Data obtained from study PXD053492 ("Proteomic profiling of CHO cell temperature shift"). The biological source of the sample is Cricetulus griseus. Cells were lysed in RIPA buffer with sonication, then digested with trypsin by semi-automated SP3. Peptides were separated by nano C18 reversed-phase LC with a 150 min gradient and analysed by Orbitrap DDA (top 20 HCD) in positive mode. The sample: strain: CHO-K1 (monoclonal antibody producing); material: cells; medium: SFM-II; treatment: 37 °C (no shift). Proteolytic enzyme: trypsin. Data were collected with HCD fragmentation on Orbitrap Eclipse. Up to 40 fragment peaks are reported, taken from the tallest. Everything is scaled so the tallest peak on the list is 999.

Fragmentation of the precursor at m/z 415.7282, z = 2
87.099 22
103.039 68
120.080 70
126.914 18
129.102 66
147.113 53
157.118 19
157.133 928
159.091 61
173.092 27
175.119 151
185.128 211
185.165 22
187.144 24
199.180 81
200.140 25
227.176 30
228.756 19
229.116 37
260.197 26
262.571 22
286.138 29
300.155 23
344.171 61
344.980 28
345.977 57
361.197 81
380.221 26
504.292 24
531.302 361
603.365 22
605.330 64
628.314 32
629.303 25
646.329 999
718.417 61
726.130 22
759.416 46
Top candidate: ALDGLWR
ID confidence: secure
Monoisotopic mass: 829.4446 Da
Matched intensity: 77%
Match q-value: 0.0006
Observed mass: 829.442 Da
Order not fixed by the main ion series: G4-L5
Annotated peaks: y5 (646.329), a2 (157.133), y4 (531.302), b2 (185.128), y1 (175.119), y2 (361.197), imm. W (159.091), y2-NH3 (344.171), y6 (759.416), LD internal (229.116), y5-H2O (628.314), LDG internal (286.138), y5-NH3 (629.303), b3 (300.155)